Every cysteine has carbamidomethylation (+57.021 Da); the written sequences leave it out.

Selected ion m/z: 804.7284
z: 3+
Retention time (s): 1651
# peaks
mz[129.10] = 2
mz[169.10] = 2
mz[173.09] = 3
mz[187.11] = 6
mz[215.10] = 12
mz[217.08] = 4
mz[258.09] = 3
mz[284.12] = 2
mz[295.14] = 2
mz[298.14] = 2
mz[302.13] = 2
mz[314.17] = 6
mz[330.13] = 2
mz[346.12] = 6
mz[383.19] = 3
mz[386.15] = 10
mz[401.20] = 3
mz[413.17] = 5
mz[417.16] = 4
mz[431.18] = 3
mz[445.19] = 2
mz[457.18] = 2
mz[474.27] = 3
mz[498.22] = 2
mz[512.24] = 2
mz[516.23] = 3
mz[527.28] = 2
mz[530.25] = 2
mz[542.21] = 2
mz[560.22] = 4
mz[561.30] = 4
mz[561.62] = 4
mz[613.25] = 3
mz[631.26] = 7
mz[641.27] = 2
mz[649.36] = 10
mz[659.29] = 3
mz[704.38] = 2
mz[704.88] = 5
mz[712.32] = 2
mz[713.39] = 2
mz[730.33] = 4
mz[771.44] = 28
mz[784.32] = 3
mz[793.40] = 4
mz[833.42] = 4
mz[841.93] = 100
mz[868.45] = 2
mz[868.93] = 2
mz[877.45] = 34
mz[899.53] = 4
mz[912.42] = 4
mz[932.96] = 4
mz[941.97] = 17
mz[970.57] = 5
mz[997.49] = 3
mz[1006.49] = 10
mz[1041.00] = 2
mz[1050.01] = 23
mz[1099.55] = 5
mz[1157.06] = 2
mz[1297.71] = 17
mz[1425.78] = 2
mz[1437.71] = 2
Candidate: VDVSEEAPCQPTEAKPISPTTR, 0.99
Calculated mass: 2411.1639 Da
Error: -0.2 ppm
Share of listed intensity explained: 90%
Backbone bonds with an ion: 15 of 21
Stretches of unproven order: P11-E13, P16-I17, P19-R22
Peak assignments: 169.10: AP internal, 187.11: a2, 215.10: b2, 217.08: SE internal, 258.09: PC internal, 284.12: DVS-H2O internal, 298.14: EAP internal, 302.13: DVS internal, 314.17: b3, 330.13: EEA internal, 346.12: SEE internal, 383.19: b4-H2O, 386.15: PCQ internal, 401.20: b4, 417.16: SEEA internal, 431.18: DVSE internal, 445.19: VSEE internal, 457.18: APCQ internal, 474.27: y4, 512.24: b5-H2O, 527.28: PTEAK internal, 530.25: b5, 561.30: y5, 641.27: b6-H2O, 649.36: y12++, 659.29: b6, 704.38: y13-H2O++, 704.88: y13-NH3++, 712.32: b7-H2O, 713.39: y13++, 730.33: b7, 771.44: y7, 793.40: y14++, 833.42: y15-NH3++, 841.93: y15++, 868.45: y16-H2O++, 868.93: y16-NH3++, 877.45: y16++, 899.53: y8, 932.96: y17-H2O++, 941.97: y17++, 970.57: y9, 997.49: y18-H2O++, 1006.49: y18++, 1041.00: y19-H2O++, 1050.01: y19++, 1099.55: y20++, 1157.06: y21++, 1297.71: y12, 1425.78: y13

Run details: Sample details: run type: standard. The spectra were recorded with HCD fragmentation. Sample: chemically synthesised peptides.